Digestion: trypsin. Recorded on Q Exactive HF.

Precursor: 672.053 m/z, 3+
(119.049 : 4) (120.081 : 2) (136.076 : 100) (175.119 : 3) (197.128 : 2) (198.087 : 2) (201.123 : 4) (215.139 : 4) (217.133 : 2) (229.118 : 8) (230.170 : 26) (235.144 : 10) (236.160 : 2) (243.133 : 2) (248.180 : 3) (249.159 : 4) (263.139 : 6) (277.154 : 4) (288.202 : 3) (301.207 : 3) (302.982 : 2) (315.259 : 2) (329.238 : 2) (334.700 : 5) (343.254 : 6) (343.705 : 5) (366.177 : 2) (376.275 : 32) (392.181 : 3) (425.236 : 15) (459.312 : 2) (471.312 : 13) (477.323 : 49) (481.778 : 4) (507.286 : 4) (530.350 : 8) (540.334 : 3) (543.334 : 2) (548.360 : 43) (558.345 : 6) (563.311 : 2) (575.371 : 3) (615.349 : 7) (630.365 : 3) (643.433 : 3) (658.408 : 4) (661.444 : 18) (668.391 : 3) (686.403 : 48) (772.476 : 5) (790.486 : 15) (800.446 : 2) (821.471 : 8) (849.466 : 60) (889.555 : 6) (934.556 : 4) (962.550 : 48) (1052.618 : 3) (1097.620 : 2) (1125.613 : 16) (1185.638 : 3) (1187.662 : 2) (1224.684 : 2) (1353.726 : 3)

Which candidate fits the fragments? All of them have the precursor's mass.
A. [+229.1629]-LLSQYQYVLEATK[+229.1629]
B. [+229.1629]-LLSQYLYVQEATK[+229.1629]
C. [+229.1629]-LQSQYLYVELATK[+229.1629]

C, namely [+229.1629]-LQSQYLYVELATK[+229.1629].

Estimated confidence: 99%
Peak identities: 136.076 -> imm. Y, 201.123 -> internal VE-CO, 215.139 -> internal EL-CO, 229.118 -> internal VE, 230.170 -> whole tag, 235.144 -> internal YV-CO, 243.133 -> internal EL, 249.159 -> internal YL-CO, 263.139 -> internal YV, 277.154 -> internal YL, 315.259 -> a(1)+, 343.254 -> b(1)+, 376.275 -> y(1)+, 392.181 -> internal YVE, 459.312 -> y(2)-H2O+, 471.312 -> b(2)+, 477.323 -> y(2)+, 530.350 -> a(3)+, 540.334 -> b(3)-H2O+, 548.360 -> y(3)+, 558.345 -> b(3)+, 643.433 -> y(4)-H2O+, 658.408 -> a(4)+, 661.444 -> y(4)+, 668.391 -> b(4)-H2O+, 686.403 -> b(4)+, 772.476 -> y(5)-H2O+, 790.486 -> y(5)+, 821.471 -> a(5)+, 849.466 -> b(5)+, 889.555 -> y(6)+, 934.556 -> a(6)+, 962.550 -> b(6)+, 1052.618 -> y(7)+, 1097.620 -> a(7)+, 1125.613 -> b(7)+, 1224.684 -> b(8)+, 1353.726 -> b(9)+